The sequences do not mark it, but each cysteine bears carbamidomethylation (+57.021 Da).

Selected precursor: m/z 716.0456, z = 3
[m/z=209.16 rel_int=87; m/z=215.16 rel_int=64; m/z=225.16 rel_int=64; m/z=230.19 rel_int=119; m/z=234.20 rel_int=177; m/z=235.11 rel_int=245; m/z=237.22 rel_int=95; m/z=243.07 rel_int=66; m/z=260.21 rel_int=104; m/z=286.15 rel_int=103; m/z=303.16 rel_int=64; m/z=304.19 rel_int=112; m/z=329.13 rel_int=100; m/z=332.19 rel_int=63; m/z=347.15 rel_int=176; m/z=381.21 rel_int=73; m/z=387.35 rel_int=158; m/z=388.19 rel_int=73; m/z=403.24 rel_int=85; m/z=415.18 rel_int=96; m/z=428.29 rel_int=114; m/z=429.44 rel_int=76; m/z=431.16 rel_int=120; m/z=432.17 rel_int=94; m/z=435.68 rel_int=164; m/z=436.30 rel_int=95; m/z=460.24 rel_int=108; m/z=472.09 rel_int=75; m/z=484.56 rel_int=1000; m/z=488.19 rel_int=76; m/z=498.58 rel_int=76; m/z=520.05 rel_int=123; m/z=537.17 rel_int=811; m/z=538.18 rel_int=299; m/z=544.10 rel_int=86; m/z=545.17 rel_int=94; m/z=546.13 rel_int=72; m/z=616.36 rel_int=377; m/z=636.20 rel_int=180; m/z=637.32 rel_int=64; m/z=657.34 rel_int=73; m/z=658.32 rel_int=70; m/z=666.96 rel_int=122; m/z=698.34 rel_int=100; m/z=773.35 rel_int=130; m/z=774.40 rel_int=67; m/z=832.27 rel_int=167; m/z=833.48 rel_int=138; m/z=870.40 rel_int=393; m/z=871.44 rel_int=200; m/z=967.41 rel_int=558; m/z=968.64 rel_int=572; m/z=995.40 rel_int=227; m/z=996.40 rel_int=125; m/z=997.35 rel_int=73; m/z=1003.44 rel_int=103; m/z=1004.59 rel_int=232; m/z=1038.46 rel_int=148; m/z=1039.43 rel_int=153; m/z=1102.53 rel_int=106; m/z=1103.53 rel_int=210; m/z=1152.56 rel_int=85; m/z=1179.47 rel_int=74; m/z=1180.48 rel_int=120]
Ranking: {"KMTALESAYIAPPHVPHGAR": "99%"}
Theoretical neutral mass: 2145.1153 Da
Error: -0.2 ppm
Matched intensity: 49%
Cleavages seen: 11 of 19
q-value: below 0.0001
Order not fixed by the main ion series: K1-L5, E6-S7, P16-H17, G18-R20
Assignments:
| m/z | ion |
|---|---|
| 303.16 | y3 |
| 537.17 | y5 |
| 636.20 | y6 |
| 773.35 | y7 |
| 387.35 | y7^2 |
| 870.40 | y8 |
| 435.68 | y8^2 |
| 967.41 | y9 |
| 484.56 | y9^2 |
| 1038.46 | y10 |
| 545.17 | b5 |
| 381.21 | b7^2 |
| 832.27 | b8 |
| 995.40 | b9 |
| 1179.47 | b11 |
| 243.07 | b2-NH3 |
| 415.18 | b4-NH3 |
| 538.18 | y5 isotope |
| 637.32 | y6 isotope |
| 774.40 | y7 isotope |
| 871.44 | y8 isotope |
| 996.40 | b9 isotope |

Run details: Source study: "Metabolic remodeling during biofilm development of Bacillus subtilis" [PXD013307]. Material from Bacillus subtilis subsp. subtilis NCIB 3610 = ATCC 6051 = DSM 10 was analysed. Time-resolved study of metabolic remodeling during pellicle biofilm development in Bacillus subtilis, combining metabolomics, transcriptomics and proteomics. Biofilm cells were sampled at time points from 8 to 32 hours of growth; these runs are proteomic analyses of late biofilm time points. Sample conditions: strain: NCIB 3610; material: pellicle biofilm cells; time: 32 h. The peptides come from proteins digested with trypsin. MS2 fragmentation method: HCD. Fragment m/z values are accurate only to about 0.5.